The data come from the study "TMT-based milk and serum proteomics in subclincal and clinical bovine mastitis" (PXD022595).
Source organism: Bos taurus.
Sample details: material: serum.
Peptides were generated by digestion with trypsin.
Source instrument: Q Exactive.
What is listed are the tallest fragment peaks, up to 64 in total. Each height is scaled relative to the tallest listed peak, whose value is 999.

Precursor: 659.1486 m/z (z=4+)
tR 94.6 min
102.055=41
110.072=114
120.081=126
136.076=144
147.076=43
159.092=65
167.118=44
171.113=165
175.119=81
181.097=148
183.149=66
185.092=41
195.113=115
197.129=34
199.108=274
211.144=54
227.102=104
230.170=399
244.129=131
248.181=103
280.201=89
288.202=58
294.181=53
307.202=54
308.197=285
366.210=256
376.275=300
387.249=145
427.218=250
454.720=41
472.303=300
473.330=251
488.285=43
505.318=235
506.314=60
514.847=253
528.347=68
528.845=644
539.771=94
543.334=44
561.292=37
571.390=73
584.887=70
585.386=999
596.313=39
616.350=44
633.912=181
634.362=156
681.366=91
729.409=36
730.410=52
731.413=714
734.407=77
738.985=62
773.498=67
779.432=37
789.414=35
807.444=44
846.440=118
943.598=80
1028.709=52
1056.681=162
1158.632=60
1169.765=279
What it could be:
#1 [+229.1629]-K[+229.1629]ADIGLLPPLPTLDPEEK[+229.1629] | 0.99
PTMs: a TMT 6/10/11-plex tag on the N-terminus, a TMT 6/10/11-plex tag on K1 and a TMT 6/10/11-plex tag on K18
Elemental formula: C113[13C]12H208N23[15N]3O34
Monoisotopic mass: 2632.5660 Da
Share of listed intensity explained: 71%
Cleavages seen: 11 of 17
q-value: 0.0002
From protein: Afamin (AFM, G3MYZ3)
Organism: Bos taurus
Explained peaks: 102.055 is immonium E | 167.118 is PP-CO internal | 171.113 is IG internal | 181.097 is PT-H2O internal | 183.149 is LP-CO internal | 195.113 is PP internal | 199.108 is PT internal | 211.144 is LP internal | 227.102 is PE internal | 230.170 is intact tag | 308.197 is LPP internal | 366.210 is y4 2+ | 376.275 is y1 | 387.249 is b3 2+ | 427.218 is PTLD internal | 472.303 is b5 2+ | 505.318 is y2 | 528.845 is b6 2+ | 585.386 is b7 2+ | 616.350 is y3-H2O | 633.912 is b8 2+ | 634.362 is y3 | 731.413 is y4 | 738.985 is b10 2+ | 773.498 is b3 | 846.440 is y5 | 943.598 is b5 | 1056.681 is b6 | 1169.765 is b7